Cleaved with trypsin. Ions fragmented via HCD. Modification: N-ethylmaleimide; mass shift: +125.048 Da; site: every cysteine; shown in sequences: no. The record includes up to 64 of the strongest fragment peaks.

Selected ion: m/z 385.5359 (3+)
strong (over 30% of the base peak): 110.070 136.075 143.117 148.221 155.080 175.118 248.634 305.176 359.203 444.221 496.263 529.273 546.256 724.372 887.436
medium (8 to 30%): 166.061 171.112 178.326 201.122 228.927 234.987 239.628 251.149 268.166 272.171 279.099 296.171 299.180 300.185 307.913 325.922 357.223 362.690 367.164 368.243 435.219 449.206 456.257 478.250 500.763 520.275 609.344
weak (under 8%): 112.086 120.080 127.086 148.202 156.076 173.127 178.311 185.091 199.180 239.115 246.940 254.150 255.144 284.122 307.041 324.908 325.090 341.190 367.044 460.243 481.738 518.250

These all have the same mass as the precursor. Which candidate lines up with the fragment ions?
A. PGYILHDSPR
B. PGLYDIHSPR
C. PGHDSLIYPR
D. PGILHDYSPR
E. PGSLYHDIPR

B = PGLYDIHSPR.

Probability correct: 99%
Ions assigned: 359.203 (y_3) | 110.070 (Imm-H) | 248.634 (y_4++) | 496.263 (y_4) | 444.221 (y_7++) | 136.075 (Imm-Y) | 175.118 (y_1) | 724.372 (y_6) | 546.256 (b_5) | 529.273 (y_9++) | 143.117 (int GL-CO) | 305.176 (y_5++) | 887.436 (y_7) | 155.080 (b_2) | 609.344 (y_5) | 239.628 (y_4-H2O++) | 272.171 (y_2) | 268.166 (b_3) | 500.763 (y_8++) | 362.690 (y_6++) | 251.149 (int IH) | 478.250 (y_4-H2O) | 435.219 (y_7-H2O++) | 279.099 (int YD) | 171.112 (int GL) | 296.171 (y_5-H2O++) | 341.190 (y_3-H2O) | 255.144 (y_2-NH3) | 127.086 (a_2) | 112.086 (Imm-R-NH3) | 481.738 (b_9-H2O++) | 185.091 (int SP)